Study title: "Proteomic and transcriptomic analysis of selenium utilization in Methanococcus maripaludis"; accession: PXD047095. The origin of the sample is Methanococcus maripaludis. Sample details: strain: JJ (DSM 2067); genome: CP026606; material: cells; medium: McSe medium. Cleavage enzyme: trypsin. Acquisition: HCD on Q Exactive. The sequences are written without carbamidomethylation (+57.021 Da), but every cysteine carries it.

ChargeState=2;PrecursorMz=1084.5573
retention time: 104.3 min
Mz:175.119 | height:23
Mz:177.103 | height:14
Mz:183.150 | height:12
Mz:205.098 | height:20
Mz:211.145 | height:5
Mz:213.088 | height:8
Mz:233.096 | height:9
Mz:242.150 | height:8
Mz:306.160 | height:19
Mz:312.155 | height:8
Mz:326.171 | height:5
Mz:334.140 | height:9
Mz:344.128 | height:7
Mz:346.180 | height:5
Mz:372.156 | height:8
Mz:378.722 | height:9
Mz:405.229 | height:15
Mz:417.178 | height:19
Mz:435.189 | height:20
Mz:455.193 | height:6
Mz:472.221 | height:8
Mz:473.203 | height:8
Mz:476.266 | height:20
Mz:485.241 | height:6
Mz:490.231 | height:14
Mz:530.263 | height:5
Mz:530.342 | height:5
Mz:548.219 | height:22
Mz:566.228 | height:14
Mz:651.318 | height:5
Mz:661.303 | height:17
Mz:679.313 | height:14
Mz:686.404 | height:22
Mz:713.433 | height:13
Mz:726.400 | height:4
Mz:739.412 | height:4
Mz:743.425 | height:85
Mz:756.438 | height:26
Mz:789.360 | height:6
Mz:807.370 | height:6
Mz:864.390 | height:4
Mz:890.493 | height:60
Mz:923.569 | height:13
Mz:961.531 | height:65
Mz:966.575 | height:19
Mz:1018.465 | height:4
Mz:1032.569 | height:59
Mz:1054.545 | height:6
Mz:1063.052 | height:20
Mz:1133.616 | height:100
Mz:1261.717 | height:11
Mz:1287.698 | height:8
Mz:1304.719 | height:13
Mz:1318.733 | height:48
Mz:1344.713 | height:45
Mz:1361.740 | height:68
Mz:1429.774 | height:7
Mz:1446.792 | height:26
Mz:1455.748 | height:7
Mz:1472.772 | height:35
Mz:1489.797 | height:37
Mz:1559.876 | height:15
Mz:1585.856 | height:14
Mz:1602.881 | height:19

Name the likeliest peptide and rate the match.
GFETMLQGK(carb)TAAFGPIAVMR
ID confidence: good, 90%

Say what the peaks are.
m/z 175.119: y1
m/z 306.160: y2
m/z 405.229: y3
m/z 476.266: y4
m/z 686.404: y6
m/z 743.425: y7
m/z 890.493: y8
m/z 961.531: y9
m/z 1032.569: y10
m/z 1133.616: y11
m/z 1304.719: y12
m/z 1361.740: y13
m/z 1489.797: y14
m/z 1602.881: y15
m/z 205.098: b2
m/z 334.140: b3
m/z 435.189: b4
m/z 566.228: b5
m/z 679.313: b6
m/z 807.370: b7
m/z 864.390: b8
m/z 726.400: y7-NH3
m/z 1287.698: y12-NH3
m/z 1344.713: y13-NH3
m/z 1472.772: y14-NH3
m/z 1585.856: y15-NH3
m/z 417.178: b4-H2O
m/z 548.219: b5-H2O
m/z 661.303: b6-H2O
m/z 789.360: b7-H2O
m/z 1018.465: b9-NH3
m/z 177.103: a2
m/z 651.318: a6
m/z 183.150: internal PI-CO
m/z 211.145: internal PI
m/z 233.096: internal TM
m/z 242.150: internal LQ
m/z 346.180: internal TML

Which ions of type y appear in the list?
y1, y2, y3, y4, y6, y7, y8, y9, y10, y11, y12, y13, y14 and y15.

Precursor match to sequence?
m/z (calc) = 1084.5532; error = +3.8 ppm.

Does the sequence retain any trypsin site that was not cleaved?
None were missed.